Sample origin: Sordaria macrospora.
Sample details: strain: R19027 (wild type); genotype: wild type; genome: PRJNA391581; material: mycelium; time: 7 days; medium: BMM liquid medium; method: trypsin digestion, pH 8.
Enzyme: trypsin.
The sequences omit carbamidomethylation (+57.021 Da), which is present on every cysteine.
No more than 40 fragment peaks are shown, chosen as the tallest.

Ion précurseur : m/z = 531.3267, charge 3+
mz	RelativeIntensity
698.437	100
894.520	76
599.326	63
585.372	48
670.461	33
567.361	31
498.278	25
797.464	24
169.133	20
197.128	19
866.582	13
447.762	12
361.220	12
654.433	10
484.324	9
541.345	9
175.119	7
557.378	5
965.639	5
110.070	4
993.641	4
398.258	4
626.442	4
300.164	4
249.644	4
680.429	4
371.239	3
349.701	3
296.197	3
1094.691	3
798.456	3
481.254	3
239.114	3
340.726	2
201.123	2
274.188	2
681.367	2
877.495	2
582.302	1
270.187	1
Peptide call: RITLTLPVVTHSVR
Estimated confidence: high
Modifications: none | Chemical formula: C71H126N22O19 | Error: +0.8 ppm | Matched intensity: 69% | Backbone bonds with an ion: 11 of 13 | Protein: 6-phosphogluconolactonase (SMACR_00174, A0A8S8ZIU3) | Species: Sordaria macrospora | Stretches of unproven order: R1-T3
Ions assigned: {"Imm-H": 110.07, "int(PV-CO)": 169.13, "y1": 175.12, "int(PV)": 197.13, "int(VT)": 201.12, "int(TH)": 239.11, "y4^2+": 249.64, "y2": 274.19, "int(PVV)": 296.20, "y5^2+": 300.16, "b6-H2O^2+": 340.73, "y6^2+": 349.70, "y3": 361.22, "b3": 371.24, "b7^2+": 398.26, "y8^2+": 447.76, "y4-NH3": 481.25, "b4": 484.32, "y4": 498.28, "a5": 557.38, "b5-H2O": 567.36, "y5-NH3": 582.30, "b5": 585.37, "y5": 599.33, "y6-NH3": 681.37, "y7": 797.46, "y8-NH3": 877.50, "y8": 894.52, "b9": 993.64, "b10": 1094.69}